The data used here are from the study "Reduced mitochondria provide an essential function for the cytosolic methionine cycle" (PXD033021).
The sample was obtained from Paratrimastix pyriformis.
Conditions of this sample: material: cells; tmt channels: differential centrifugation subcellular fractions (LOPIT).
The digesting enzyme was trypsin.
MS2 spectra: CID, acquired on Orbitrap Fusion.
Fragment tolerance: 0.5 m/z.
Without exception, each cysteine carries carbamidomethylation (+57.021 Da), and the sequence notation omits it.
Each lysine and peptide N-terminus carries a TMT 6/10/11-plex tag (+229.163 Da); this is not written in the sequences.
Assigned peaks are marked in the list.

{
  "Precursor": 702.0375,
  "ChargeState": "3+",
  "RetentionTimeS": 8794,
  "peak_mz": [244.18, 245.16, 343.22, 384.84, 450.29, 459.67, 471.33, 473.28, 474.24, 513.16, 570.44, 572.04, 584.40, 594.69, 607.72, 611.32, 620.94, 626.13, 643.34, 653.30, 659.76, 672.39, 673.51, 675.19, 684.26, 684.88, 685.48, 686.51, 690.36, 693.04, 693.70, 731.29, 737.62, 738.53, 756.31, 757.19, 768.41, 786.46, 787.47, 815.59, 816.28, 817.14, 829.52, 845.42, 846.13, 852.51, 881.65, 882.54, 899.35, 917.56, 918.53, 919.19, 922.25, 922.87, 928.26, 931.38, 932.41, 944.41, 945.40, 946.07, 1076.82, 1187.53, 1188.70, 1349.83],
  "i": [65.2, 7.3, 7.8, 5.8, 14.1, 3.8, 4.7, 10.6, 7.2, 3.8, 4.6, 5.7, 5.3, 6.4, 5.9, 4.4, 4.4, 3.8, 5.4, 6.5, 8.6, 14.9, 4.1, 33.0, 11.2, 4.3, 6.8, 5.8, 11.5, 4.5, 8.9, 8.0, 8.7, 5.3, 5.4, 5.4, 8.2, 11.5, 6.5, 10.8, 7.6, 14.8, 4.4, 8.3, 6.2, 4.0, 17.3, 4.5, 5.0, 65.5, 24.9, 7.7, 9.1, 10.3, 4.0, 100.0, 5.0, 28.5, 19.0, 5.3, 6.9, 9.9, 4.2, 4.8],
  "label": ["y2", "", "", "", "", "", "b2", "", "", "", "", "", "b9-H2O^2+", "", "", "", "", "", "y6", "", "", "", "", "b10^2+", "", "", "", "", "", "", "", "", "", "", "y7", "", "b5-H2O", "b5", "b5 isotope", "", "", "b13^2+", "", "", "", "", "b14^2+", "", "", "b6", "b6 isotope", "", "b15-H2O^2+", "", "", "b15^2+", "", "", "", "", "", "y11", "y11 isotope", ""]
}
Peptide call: LQTLTMPGNYLNGEVPQ
ID confidence: confident
PTMs: only the fixed ones | Chemical formula: C90[13C]4H151N22[15N]O29S | Monoisotopic mass: 2103.0873 Da | Precursor mass error: +1.6 ppm | Backbone bonds with an ion: 8 of 16 | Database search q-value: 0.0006 | Measured neutral mass: 2103.091 Da | Termini: one end was not made by the enzyme